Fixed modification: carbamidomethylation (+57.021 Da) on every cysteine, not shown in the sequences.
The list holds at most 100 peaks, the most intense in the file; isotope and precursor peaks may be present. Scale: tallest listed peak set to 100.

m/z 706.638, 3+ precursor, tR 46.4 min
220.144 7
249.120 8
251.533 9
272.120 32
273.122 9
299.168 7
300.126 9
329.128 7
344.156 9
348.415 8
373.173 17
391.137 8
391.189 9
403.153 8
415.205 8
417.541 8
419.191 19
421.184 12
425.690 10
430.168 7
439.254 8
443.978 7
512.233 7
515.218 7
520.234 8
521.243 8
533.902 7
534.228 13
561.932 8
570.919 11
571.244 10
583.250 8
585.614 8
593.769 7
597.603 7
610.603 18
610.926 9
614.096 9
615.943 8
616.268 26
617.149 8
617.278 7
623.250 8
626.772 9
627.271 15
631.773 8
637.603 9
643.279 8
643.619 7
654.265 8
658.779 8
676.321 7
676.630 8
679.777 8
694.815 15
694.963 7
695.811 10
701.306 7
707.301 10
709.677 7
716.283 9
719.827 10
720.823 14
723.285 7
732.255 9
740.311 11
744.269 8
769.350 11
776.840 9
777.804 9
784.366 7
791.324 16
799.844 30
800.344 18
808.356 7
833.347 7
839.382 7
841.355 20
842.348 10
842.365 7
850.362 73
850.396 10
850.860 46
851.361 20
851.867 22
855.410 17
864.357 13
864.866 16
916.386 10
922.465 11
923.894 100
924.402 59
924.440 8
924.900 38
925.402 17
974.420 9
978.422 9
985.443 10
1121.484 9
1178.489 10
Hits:
1. GDVFTCSVMHEALHNHYT, probability 0.99
Mods: only the fixed ones; Chemical formula: C91H132N26O29S2; Share of listed intensity explained: 51%; Backbone bonds with an ion: 10 of 17; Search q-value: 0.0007; Observed mass: 2116.892 Da; Residues the ladder does not order: G1-V3, H10-E11, L13-H14, N15-T18
Matched peaks: 272.120 (b3) | 273.122 (b3 iso1) | 419.191 (b4) | 520.234 (b5) | 534.228 (y4) | 616.268 (y15³⁺) | 623.250 (b11-H2O²⁺) | 626.772 (y10²⁺) | 627.271 (y10²⁺ iso1) | 654.265 (y5-NH3) | 658.779 (b12-H2O²⁺) | 676.321 (y11²⁺) | 719.827 (y12²⁺) | 784.366 (y6) | 791.324 (y13-NH3²⁺) | 799.844 (y13²⁺) | 800.344 (y13²⁺ iso1) | 841.355 (b15-NH3²⁺) | 850.362 (y14²⁺) | 850.860 (y14²⁺ iso1) | 851.361 (y14²⁺ iso2) | 851.867 (y14²⁺ iso3) | 855.410 (y7) | 923.894 (y15²⁺) | 924.402 (y15²⁺ iso1) | 924.900 (y15²⁺ iso2) | 925.402 (y15²⁺ iso3) | 1121.484 (y9)

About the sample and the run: The sample analysed here came from Homo sapiens. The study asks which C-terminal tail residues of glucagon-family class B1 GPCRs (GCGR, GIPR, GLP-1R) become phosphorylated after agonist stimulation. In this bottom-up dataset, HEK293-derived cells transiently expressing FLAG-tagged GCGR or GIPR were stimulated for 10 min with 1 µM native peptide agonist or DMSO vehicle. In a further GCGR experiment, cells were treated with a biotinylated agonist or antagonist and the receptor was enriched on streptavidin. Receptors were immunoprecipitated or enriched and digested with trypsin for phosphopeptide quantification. Sample details: strain: FreeStyle 293-F; material: cells; treatment: vehicle (DMSO); time: 10 min. Proteins were proteolysed with trypsin.